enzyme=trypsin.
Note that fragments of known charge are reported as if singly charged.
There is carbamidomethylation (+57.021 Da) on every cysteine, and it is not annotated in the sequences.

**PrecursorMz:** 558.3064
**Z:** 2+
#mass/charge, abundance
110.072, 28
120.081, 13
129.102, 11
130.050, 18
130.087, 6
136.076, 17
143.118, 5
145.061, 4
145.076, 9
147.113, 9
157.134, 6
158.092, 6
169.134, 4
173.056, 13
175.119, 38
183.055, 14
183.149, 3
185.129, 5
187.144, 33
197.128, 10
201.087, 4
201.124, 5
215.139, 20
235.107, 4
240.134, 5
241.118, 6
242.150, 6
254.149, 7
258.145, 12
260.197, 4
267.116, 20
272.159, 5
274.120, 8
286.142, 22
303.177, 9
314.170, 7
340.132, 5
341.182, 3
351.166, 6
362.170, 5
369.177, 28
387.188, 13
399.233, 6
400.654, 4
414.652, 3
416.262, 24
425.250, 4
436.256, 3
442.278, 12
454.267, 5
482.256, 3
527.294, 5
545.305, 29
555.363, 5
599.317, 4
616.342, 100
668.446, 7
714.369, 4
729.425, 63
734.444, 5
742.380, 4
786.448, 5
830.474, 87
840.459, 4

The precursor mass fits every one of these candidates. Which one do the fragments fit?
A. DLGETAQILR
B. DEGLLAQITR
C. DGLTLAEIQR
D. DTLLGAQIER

C, peptide DGLTLAEIQR. Matches among the b and y ions: 3 for A, 2 for B, 10 for C and 4 for D.

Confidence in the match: 99%
Peak labels: y5 616.342; y7 830.474; y6 729.425; y1 175.119; int. LT-CO 187.144; y4 545.305; b4-H2O 369.177; y3 416.262; b3 286.142; int. LT 215.139; b2 173.056; b4 387.188; a3 258.145; int. LT-H2O 197.128; y2 303.177; int. LAE 314.170; int. GLT-H2O 254.149; int. LA-CO 157.134; y3-NH3 399.233; y1-NH3 158.092; int. IQ 242.150; int. LA 185.129; int. GLT 272.159; y4-H2O 527.294; a2 145.061; int. AE 201.087; y5-NH3 599.317; b5-H2O 482.256